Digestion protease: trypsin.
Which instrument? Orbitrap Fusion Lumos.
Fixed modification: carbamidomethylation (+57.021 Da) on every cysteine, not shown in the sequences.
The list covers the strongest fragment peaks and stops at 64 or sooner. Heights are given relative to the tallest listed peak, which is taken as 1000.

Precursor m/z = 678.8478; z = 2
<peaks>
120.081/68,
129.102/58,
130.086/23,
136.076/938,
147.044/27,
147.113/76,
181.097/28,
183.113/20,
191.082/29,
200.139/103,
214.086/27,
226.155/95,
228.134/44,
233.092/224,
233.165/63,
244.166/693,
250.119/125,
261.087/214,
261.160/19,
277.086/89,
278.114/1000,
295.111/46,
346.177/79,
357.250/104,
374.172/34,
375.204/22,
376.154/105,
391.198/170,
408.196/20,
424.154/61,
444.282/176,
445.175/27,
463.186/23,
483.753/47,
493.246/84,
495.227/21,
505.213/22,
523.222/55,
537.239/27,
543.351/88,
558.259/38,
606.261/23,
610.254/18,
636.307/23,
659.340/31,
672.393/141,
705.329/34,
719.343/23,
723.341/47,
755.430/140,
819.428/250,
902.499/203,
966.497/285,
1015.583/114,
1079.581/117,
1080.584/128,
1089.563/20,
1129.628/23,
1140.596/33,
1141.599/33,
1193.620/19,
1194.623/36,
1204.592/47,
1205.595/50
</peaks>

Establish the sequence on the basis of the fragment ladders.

Precursor m/z = 678.8478, charge = 2+, neutral mass = 1355.681 Da.

y series, read from the C-terminus, starting from water plus a proton (19.018):
y1 147.113: +128.095 = K
y2 244.166: +97.053 = P
y3 357.250: +113.084 = L/I
y4 444.282: +87.032 = S
y5 543.351: +99.069 = V
y6 672.393: +129.042 = E
y7 819.428: +147.035 = M(+15.99)
y8 966.497: +147.069 = F
y9 1079.581: +113.084 = L/I
y10 1193.620: +114.039 = N
End of the y ladder to MH+: 163.07 = Y

b series from the N-terminal end, starting value H+ (1.007):
b2 278.114: +277.107 = a gap, perhaps N + Y
b3 391.198: +113.084 = L/I

Assigned peptide YNLFM(ox)EVSLPK, theoretical mass 1355.680 Da. The ladders do not distinguish L from I.

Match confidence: 0.99
Peak labels: 120.081 immonium F, 129.102 y1-H2O, 130.086 y1-NH3, 136.076 immonium Y, 147.113 y1, 200.139 int. NL-CO, 226.155 y2-H2O, 228.134 int. NL, 233.165 int. LF-CO, 244.166 y2, 250.119 a2, 261.087 b2-NH3, 261.160 int. LF, 277.086 int. M(ox)E, 278.114 b2, 295.111 int. FM(ox), 357.250 y3, 374.172 b3-NH3, 375.204 int. NLF, 376.154 int. M(ox)EV, 391.198 b3, 408.196 int. LFM(ox), 424.154 int. FM(ox)E, 444.282 y4, 463.186 int. M(ox)EVS, 483.753 y8(2+), 523.222 int. FM(ox)EV, 537.239 int. LFM(ox)E, 543.351 y5, 672.393 y6, 755.430 y7-CH4SO, 819.428 y7, 902.499 y8-CH4SO, 966.497 y8, 1015.583 y9-CH4SO, 1079.581 y9, 1080.584 y9 M+1, 1129.628 y10-CH4SO, 1193.620 y10